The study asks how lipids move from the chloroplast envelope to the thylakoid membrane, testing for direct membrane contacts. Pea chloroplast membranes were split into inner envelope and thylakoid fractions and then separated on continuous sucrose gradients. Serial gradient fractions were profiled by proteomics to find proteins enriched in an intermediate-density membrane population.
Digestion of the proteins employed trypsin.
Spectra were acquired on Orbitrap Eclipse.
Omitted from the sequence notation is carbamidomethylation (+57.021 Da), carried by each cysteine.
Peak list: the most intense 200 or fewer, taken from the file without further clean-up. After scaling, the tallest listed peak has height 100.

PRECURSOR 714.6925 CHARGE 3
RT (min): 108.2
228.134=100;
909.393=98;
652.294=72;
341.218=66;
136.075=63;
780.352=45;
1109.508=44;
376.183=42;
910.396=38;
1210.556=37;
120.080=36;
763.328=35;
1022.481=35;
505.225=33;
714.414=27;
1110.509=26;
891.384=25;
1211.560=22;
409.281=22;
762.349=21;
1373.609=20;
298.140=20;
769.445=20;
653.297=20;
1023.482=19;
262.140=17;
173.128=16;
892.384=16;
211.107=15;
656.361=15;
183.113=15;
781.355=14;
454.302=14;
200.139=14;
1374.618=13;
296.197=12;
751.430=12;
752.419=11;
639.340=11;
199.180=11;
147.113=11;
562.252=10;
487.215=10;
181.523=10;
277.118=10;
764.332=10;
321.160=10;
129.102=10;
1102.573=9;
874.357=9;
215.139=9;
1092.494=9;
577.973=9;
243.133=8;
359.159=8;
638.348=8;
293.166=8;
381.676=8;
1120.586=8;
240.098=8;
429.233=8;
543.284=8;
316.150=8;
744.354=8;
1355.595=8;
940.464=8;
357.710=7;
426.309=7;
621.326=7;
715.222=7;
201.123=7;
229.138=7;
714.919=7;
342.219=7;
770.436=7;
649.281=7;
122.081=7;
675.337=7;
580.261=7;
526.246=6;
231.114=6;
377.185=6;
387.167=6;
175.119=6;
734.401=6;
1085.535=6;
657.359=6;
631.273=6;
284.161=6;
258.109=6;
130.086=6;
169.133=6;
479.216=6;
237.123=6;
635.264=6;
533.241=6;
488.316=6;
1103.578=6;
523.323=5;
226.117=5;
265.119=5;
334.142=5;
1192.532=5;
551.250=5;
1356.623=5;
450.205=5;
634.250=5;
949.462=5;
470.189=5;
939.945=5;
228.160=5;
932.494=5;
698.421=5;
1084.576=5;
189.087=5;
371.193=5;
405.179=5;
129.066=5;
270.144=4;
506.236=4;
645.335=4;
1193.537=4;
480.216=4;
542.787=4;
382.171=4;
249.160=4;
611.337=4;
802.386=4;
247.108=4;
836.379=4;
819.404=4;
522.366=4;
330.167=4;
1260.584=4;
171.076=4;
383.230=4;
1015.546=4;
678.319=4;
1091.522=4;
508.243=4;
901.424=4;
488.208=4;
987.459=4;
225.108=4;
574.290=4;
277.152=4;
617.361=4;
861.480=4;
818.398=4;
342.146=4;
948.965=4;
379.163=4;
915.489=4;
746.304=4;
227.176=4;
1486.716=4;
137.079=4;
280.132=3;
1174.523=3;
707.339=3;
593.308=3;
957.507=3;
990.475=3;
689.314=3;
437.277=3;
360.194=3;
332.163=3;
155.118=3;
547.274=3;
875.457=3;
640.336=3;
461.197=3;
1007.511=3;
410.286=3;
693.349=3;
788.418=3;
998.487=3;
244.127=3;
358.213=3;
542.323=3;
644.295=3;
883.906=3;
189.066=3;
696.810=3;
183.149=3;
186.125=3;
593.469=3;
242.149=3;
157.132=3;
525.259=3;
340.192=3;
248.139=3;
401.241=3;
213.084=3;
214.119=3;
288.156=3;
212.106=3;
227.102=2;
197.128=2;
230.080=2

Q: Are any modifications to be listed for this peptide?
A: Modified: yes (deamidation on N5).

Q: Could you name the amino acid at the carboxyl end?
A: It is lysine (K).

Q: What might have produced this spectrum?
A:
1. LNLIN[+0.9840]SIYTSLEQFENDK 95%

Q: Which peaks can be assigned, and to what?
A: 120.080 imm. F, 129.102 y1-H2O, 130.086 y1-NH3, 136.075 imm. Y, 137.079 imm. Y 13C, 147.113 y1, 171.076 internal-TS-H2O, 173.128 internal-SI-CO, 183.113 internal-SI-H2O, 189.087 internal-TS, 199.180 internal-LI-CO, 200.139 a2, 201.123 internal-SI, 211.107 b2-NH3, 215.139 internal-LE-CO, 227.176 internal-LI, 228.134 b2, 229.138 b2 13C, 237.123 internal-YT-CO, 240.098 internal-EQ-H2O, 243.133 internal-LE, 244.127 y2-H2O, 247.108 internal-YT-H2O, 258.109 internal-EQ, 262.140 y2, 265.119 internal-YT, 277.118 internal-FE, 298.140 internal-IN[+0.9840]S-H2O, 316.150 internal-IN[+0.9840]S, 330.167 internal-SLE, 341.218 b3, 342.219 b3 13C, 359.159 y3-NH3, 371.193 internal-LEQ, 376.183 y3, 377.185 y3 13C, 381.676 y6-H2O^2, 387.167 internal-EQF-H2O, 405.179 internal-EQF, 426.309 a4, 429.233 internal-LIN[+0.9840]S, 437.277 b4-NH3, 454.302 b4, 479.216 internal-N[+0.9840]SIY, 487.215 y4-H2O, 505.225 y4, 635.264 y5-NH3, 638.348 b6-H2O, 639.340 b6-NH3, 652.294 y5, 653.297 y5 13C, 656.361 b6, 657.359 b6 13C, 751.430 b7-H2O, 752.419 b7-NH3, 762.349 y6-H2O, 763.328 y6-NH3, 764.332 y6-NH3 13C, 769.445 b7, 780.352 y6, 781.355 y6 13C, 836.379 y14-NH3^2, 891.384 y7-H2O, 892.384 y7-H2O 13C, 901.424 y15^2, 909.393 y7, 910.396 y7 13C, 915.489 b8-NH3, 948.965 y16-H2O^2, 949.462 y16-NH3^2, 1015.546 b9-H2O, 1022.481 y8, 1023.482 y8 13C, 1092.494 y9-NH3, 1102.573 b10-H2O, 1103.578 b10-H2O 13C, 1109.508 y9, 1110.509 y9 13C, 1120.586 b10, 1210.556 y10, 1211.560 y10 13C, 1373.609 y11, 1374.618 y11 13C, 1486.716 y12

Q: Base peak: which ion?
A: That's b2 at m/z 228.134, in other words the first 2 residues (LN), charge 1+.

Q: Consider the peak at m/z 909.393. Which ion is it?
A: The ion y7 gives the peak at m/z 909.393; it corresponds to the last 7 residues (EQFENDK), charge 1+.